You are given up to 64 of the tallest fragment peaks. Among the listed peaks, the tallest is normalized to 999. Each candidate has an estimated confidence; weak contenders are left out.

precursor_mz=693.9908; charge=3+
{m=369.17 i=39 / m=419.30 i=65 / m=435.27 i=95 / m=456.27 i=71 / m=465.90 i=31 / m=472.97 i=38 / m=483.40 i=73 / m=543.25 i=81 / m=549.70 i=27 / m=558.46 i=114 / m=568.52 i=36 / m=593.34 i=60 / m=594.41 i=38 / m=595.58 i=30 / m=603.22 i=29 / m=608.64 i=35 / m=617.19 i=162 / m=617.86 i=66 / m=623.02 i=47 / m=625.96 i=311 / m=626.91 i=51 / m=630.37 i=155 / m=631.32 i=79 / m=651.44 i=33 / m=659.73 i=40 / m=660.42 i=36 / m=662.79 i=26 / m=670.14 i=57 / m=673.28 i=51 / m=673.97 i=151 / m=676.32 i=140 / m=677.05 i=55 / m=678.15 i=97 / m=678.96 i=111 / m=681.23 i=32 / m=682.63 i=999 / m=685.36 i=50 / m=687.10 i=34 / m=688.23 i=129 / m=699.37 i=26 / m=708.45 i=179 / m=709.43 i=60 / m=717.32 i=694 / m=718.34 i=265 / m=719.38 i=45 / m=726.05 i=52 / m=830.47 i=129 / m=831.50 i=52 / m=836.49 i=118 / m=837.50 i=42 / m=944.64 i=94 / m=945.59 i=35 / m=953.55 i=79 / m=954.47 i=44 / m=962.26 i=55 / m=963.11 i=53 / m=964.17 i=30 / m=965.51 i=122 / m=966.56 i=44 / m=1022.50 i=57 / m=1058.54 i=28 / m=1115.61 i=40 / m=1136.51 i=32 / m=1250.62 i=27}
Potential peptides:
1. [TMTpro]-NSSDQEGNNISSSSGHR: firm, 99%
Mods: a TMTpro tag on the N-terminus; Chemical formula: C74[13C]7H131N27[15N]2O35; Error: -1.5 ppm; Taxon: Homo sapiens; Stretches of unproven order: G15-H16
Annotation:
369.17	y3
419.30	b1
456.27	y4
472.97	y9++
543.25	y5
558.46	y11++
593.34	b3
623.02	y12++
625.96	b9++
630.37	y6
631.32	y6 isotope
682.63	b10++
687.10	y13++
688.23	precursor-H2O+++
699.37	y7-H2O
708.45	b4
709.43	b4 isotope
717.32	y7
718.34	y7 isotope
726.05	b11++
830.47	y8
836.49	b5
837.50	b5 isotope
944.64	b16-H2O++ or y9
953.55	b16++
965.51	b6
966.56	b6 isotope
1022.50	b7
1058.54	y10
1115.61	y11
1136.51	b8
1250.62	b9

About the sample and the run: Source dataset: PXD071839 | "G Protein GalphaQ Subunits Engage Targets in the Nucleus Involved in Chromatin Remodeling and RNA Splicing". This one is from Homo sapiens. The sample: strain: HEK293A; material: cells; extract: streptavidin pulldown of biotinylated proteins; multiplexed conditions: Galphaq(Q209L)-TurboID, Galphaq(wild type)-TurboID, TurboID-CaaX control. Proteins were proteolysed with trypsin. Precursors were fragmented using CID; instrument: Orbitrap Fusion. Fragment masses are of low resolution, good to about 0.5 m/z.